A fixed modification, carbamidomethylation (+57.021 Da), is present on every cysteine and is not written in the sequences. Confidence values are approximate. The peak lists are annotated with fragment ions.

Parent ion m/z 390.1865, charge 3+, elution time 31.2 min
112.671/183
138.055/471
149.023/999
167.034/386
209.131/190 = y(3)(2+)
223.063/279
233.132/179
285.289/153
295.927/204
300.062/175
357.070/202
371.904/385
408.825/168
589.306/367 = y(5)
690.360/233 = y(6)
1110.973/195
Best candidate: AM(ox)M(ox)LTGDNKR (0.90)
Mods: oxidation on M2 and oxidation on M3
Molecular formula: C45H81N15O17S2
Precursor error: +0.0 ppm
Share of listed intensity explained: 17%
Backbone bonds with an ion: 3 of 9
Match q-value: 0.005
Precursor neutral mass: 1167.538 Da
Residues the ladder does not order: A1-L4, G6-D7, N8-R10

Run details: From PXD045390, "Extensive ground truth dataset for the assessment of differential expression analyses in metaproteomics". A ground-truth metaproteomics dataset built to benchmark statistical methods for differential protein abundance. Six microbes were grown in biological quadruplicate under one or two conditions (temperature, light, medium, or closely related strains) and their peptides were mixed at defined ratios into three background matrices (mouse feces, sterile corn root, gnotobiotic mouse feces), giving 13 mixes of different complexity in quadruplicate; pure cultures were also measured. The digest was prepared with trypsin. Spectra were recorded on Orbitrap Exploris 480 using HCD fragmentation.